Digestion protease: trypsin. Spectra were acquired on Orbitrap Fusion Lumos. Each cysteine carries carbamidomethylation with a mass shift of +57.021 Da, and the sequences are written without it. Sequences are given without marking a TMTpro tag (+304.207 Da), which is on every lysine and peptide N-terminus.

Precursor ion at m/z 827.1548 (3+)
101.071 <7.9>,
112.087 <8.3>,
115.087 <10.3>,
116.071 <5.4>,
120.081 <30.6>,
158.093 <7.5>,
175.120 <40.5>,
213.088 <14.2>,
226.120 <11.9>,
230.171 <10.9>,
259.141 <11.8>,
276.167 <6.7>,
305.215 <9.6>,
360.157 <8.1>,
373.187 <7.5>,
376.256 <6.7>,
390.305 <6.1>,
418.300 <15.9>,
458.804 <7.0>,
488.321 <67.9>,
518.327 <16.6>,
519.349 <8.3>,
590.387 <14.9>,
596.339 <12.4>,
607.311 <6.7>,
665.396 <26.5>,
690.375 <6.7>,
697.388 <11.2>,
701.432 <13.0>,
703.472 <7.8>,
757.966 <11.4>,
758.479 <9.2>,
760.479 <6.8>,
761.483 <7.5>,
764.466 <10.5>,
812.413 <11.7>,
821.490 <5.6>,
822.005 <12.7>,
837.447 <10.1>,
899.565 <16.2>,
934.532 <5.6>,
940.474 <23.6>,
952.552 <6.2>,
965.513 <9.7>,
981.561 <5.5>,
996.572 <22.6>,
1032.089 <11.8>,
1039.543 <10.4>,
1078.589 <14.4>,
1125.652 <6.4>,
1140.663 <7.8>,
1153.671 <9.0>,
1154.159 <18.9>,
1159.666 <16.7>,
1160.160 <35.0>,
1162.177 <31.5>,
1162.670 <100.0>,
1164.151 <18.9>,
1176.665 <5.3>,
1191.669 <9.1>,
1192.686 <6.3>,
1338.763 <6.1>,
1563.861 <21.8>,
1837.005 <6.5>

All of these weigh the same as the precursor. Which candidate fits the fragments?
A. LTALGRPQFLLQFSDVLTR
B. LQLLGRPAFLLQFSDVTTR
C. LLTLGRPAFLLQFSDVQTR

Final answer: A, LTALGRPQFLLQFSDVLTR.

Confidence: almost certain, 99%
Fragment assignments:
ion	m/z
imm. Q	101.07
imm. R-NH3	112.09
imm. F	120.08
y1-NH3+	158.09
y1+	175.12
internal PQ	226.12
y2-NH3+	259.14
y2+	276.17
intact tag	305.22
internal PQF	373.19
a1+	390.31
b1+	418.30
b6++	458.80
y4+	488.32
b2+	519.35
b3+	590.39
y10++	596.34
y6+	690.38
b10++	701.43
b4+	703.47
b11++	757.97
b5+	760.48
prec-NH3+++	821.49
b12++	822.01
y7+	837.45
b6-NH3+	899.57
y8+	965.51
b15++	996.57
y9+	1078.59
y10+	1191.67
y11+	1338.76
y13+	1563.86